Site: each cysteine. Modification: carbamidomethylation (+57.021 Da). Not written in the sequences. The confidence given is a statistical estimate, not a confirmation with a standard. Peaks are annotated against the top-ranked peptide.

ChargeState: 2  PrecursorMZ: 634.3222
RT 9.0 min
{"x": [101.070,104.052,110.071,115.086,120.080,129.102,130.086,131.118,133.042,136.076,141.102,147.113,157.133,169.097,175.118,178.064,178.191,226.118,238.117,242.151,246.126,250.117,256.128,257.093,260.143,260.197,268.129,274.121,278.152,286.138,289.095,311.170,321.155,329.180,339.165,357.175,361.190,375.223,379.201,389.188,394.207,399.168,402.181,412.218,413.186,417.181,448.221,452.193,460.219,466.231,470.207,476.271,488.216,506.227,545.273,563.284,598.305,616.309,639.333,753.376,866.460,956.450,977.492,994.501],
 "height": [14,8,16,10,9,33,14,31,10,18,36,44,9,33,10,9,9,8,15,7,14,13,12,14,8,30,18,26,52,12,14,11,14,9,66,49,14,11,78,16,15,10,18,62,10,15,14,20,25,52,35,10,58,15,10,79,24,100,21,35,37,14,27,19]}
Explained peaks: 147.113 y1+; 260.197 y2+; 375.223 y3+; 476.271 y4+; 639.333 y5+; 753.376 y6+; 866.460 y7+; 274.121 b2+; 402.181 b3+; 129.102 y1-H2O+; 130.086 y1-NH3+; 977.492 y8-NH3+; 246.126 a2+; 101.070 immonium Q; 133.042 immonium C(cam); 136.076 immonium Y
Candidate sequences: {"LCQLNYTDIK": "99%"}
Precursor mass error: +1.6 ppm | Cleavages seen: 8 of 9 | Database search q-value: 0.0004 | Order taken from the database: L1-C2

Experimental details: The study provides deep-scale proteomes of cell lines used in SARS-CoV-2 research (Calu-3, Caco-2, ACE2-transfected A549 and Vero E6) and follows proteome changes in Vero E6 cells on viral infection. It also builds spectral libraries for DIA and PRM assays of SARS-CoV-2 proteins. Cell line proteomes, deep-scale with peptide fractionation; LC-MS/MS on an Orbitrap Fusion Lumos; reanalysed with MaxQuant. The protease here was trypsin. The instrument was Orbitrap Fusion Lumos.